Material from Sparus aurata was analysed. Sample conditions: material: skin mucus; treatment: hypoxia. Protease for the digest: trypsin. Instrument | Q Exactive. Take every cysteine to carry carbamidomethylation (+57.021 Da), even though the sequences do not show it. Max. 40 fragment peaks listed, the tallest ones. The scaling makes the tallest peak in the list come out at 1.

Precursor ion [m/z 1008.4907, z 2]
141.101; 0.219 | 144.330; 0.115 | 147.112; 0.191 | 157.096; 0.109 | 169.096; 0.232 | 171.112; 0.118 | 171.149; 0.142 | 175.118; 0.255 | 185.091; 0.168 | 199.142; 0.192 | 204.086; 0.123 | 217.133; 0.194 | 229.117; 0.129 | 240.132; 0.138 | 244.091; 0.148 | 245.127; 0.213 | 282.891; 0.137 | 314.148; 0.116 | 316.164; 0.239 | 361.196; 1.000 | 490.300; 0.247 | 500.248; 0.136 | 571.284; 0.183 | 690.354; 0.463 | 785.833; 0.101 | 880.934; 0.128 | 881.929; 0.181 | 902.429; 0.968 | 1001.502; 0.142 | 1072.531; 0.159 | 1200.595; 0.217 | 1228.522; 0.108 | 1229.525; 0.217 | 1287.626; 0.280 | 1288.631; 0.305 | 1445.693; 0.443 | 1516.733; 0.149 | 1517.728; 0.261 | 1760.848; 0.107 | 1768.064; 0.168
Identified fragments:
m/z 175.118: y1
m/z 361.196: y2
m/z 690.354: y5
m/z 902.429: y7
m/z 1001.502: y8
m/z 1072.531: y9
m/z 1200.595: y11
m/z 1287.626: y12
m/z 1445.693: y14
m/z 1516.733: y15
m/z 1760.848: y17
m/z 880.934: y17++
m/z 169.096: b2
m/z 500.248: b5
m/z 571.284: b6
m/z 141.101: a2
m/z 157.096: internal PS-CO
m/z 171.112: internal AV
m/z 185.091: internal PS
m/z 217.133: internal PF-CO
m/z 229.117: internal ID
m/z 245.127: internal PF
m/z 316.164: internal PFA
m/z 1288.631: y12 13C
m/z 1517.728: y15 13C
Proposed peptide: APSPFAGTSGAAVPDTIDWR
Estimated confidence: secure, 99%
Modified residues: none
Monoisotopic mass: 2014.9749 Da
Bond coverage: 12 of 19
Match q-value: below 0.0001
Protein: Cystein proteinase inhibitor protein salarin (CTSS, A0A671VG63)
Residues: 122-141
Protein's organism: Sparus aurata
Stretches of unproven order: A1-P2, P4-F5, G7-T8, G10-A11, P14-D15, T16-D18